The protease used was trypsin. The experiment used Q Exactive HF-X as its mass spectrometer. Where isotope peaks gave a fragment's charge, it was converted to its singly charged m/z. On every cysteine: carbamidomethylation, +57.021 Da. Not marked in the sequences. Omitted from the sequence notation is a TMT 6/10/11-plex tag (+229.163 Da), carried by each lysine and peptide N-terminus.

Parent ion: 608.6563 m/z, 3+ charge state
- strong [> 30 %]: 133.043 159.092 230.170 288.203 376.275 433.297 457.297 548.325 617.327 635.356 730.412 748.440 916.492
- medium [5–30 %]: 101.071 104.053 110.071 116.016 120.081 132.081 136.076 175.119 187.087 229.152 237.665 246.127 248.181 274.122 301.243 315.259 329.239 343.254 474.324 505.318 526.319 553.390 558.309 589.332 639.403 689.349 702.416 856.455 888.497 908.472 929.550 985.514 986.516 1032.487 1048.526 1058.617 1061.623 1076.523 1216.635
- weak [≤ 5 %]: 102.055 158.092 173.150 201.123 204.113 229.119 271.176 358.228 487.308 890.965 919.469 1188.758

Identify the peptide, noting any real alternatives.
VQCLWCLSDGK 99%

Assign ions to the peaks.
imm Q = 101.071; imm C(cam) = 133.043; imm W = 159.092; internal LS = 201.123; tag ion = 230.170; internal CL-CO = 246.127; internal CL = 274.122; a1 = 301.243; b1 = 329.239; y1 = 376.275; y2 = 433.297; b2 = 457.297; y3 = 548.325; a3 = 589.332; b3 = 617.327; y4 = 635.356; a4 = 702.416; b4 = 730.412; y5 = 748.440; a5 = 888.497; y6 = 908.472; b5 = 916.492; a6 = 1048.526; b6 = 1076.523

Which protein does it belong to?
WD repeat-containing protein 26 (WDR26, Q9H7D7), residues 488 to 498.

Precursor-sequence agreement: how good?
The calculated value is m/z 608.6565, and the resulting error is -0.3 ppm.

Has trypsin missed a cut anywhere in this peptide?
The peptide contains none.

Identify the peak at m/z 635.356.
The peak at m/z 635.356 belongs to y4, i.e. the last 4 residues (SDGK), charge 1+.